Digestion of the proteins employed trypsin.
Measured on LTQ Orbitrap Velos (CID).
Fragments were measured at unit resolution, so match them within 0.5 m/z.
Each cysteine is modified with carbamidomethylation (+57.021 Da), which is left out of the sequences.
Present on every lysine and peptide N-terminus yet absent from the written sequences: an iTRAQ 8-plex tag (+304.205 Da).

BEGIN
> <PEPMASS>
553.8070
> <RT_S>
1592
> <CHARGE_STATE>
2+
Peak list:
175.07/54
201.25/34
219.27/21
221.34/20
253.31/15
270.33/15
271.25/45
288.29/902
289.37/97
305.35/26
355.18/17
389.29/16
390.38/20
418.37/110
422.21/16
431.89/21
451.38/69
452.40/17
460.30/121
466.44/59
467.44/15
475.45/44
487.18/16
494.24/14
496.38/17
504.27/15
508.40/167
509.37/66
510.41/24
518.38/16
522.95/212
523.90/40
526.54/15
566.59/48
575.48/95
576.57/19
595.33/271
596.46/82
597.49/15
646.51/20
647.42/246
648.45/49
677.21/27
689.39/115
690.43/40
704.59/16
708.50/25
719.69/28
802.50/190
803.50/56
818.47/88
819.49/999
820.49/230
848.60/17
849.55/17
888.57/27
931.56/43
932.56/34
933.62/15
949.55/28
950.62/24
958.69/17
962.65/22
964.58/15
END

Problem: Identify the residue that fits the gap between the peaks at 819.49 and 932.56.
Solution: Gap of 113.07 observed, consistent with residue mass 113.08 for leucine or isoleucine (L/I).

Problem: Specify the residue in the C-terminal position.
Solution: R, arginine.

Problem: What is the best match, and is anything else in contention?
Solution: INDGDLR, secure, 98%

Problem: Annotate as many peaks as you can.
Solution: 175.07: y1, 271.25: y2-NH3, 288.29: y2, 390.38: a1, 418.37: b1, 460.30: y4, 575.48: y5, 576.57: y5 isotope, 647.42: b3, 648.45: b3 isotope, 689.39: y6, 690.43: y6 isotope, 802.50: b5-NH3, 803.50: b5-NH3 isotope, 819.49: b5, 820.49: b5 isotope, 932.56: b6, 933.62: b6 isotope